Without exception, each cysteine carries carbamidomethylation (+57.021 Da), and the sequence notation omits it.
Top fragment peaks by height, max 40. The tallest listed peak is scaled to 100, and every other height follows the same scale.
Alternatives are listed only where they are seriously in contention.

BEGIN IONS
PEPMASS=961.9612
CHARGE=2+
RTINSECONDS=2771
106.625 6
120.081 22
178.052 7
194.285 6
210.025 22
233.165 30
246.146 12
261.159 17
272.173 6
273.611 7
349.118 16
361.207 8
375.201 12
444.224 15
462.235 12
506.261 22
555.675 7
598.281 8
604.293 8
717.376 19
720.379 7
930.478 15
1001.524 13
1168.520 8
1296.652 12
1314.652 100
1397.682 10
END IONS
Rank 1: FINSM[+15.9949]PTDANVLNEVDK
Estimated confidence: 0.99
Mods: oxidation on M5
Calculated mass: 1921.9091 Da
Mass error: -0.7 ppm
Share of listed intensity explained: 71%
Backbone bonds with an ion: 9 of 16
Observed mass: 1921.908 Da
Order not shown by the fragments: F1-I2, P6-D8, N10-V11, N13-E14, V15-K17
Marked peaks: Imm-F at 120.081 | a2 at 233.165 | b2 at 261.159 | NSM[+15.9949] internal at 349.118 | y3 at 361.207 | b3 at 375.201 | b4-H2O at 444.224 | b4 at 462.235 | PTDANV internal at 598.281 | y5 at 604.293 | y6 at 717.376 | y8 at 930.478 | y9 at 1001.524 | y12 at 1314.652 | y13-CH4SO at 1397.682

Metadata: Proteins were cut into peptides with trypsin. Spectra from Q Exactive, fragmentation method HCD.